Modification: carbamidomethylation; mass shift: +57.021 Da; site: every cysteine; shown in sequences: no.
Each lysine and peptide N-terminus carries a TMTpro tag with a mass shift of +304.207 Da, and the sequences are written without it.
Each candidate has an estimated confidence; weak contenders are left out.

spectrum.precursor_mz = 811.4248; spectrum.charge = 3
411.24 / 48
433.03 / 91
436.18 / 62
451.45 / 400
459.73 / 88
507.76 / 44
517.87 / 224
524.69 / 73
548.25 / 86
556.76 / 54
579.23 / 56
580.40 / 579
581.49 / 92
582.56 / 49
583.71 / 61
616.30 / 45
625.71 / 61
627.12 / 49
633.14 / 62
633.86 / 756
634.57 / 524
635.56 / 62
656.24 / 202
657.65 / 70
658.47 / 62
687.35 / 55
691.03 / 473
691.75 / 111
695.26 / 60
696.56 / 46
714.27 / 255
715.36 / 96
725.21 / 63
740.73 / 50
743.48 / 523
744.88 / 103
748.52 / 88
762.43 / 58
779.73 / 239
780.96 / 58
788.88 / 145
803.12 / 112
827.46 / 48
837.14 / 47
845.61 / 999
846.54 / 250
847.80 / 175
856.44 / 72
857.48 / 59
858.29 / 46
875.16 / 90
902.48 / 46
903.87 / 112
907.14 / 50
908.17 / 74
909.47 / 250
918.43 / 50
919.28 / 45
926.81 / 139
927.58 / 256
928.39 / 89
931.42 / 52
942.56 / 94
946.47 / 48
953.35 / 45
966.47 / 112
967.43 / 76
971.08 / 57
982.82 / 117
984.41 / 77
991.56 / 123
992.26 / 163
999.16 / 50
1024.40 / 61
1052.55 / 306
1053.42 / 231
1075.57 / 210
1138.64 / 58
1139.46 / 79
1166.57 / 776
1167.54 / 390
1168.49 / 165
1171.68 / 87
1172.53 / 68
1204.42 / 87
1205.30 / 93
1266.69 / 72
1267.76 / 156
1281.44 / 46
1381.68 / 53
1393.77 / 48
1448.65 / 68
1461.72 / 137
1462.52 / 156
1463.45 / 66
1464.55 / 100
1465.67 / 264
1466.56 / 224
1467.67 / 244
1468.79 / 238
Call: MVDESSVNPGQQLYEK [0.99]
Backbone bonds with an ion: 9 of 15; Protein's organism: Mus musculus; Observed mass: 2431.253 Da
Peak labels:
* 451.45 = y1
* 580.40 = y2
* 581.49 = y2 isotope
* 633.86 = y8^2
* 691.03 = y9^2
* 743.48 = y3
* 788.88 = b12^2
* 827.46 = y12^2
* 845.61 = b13^2
* 991.56 = b15^2
* 999.16 = y15^2
* 1052.55 = b7
* 1053.42 = b7 isotope
* 1166.57 = b8
* 1167.54 = b8 isotope
* 1266.69 = y8
* 1448.65 = b11

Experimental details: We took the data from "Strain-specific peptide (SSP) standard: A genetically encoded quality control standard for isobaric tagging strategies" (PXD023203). Taxonomy: Mus musculus. The sample: material: liver; mixed channels: liver from 8 mouse strains (129S1/SvImJ, A/J, C57BL/6J, CAST/EiJ, NOD/ShiLtJ, NZO/HlLtJ, PWK/PhJ, WSB/EiJ). The protease here was trypsin. Recorded with CID fragmentation (instrument: Orbitrap Eclipse). Fragments were measured at unit resolution, so match them within 0.5 m/z.